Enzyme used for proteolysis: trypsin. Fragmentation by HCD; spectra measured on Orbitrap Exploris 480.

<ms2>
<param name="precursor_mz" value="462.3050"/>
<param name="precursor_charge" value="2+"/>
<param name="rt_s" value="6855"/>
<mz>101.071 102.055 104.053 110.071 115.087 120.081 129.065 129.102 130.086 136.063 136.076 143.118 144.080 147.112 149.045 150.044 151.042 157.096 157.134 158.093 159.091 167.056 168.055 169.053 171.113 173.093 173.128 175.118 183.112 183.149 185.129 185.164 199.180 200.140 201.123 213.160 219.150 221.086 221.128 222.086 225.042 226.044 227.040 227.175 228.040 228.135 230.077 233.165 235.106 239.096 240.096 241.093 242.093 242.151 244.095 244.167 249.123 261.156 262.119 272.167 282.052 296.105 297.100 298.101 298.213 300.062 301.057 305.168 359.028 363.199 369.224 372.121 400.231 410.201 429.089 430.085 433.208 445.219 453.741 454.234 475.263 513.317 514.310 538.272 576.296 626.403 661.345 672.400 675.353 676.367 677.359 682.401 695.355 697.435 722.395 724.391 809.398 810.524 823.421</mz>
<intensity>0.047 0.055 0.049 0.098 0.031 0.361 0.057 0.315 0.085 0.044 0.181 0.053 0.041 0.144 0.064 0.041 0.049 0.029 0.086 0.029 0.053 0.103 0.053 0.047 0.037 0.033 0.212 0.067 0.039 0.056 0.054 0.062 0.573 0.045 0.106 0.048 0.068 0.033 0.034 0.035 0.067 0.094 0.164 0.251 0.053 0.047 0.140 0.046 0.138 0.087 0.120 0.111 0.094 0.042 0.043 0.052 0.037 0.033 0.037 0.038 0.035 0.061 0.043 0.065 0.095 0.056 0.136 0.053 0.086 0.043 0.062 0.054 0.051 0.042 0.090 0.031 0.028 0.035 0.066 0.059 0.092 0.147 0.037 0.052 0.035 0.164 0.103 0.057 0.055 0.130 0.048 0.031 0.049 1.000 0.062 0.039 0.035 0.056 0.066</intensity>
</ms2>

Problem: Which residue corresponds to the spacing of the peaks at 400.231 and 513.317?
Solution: The interval measures 113.086 and matches leucine or isoleucine (L/I), residue mass 113.084.

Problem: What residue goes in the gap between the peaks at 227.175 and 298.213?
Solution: The two peaks differ by 71.038; this matches alanine (A), residue mass 71.037.

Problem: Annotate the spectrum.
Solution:
- y1, 175.118
- y2, 272.167
- y3, 400.231
- y4, 513.317
- y5, 626.403
- y6, 697.435
- y7, 810.524
- b2, 227.175
- b3, 298.213
- y1-NH3, 158.093
- a2, 199.180
- Q immonium, 101.071

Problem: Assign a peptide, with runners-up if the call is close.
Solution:
#1 IIAILQPR (prob. 99%)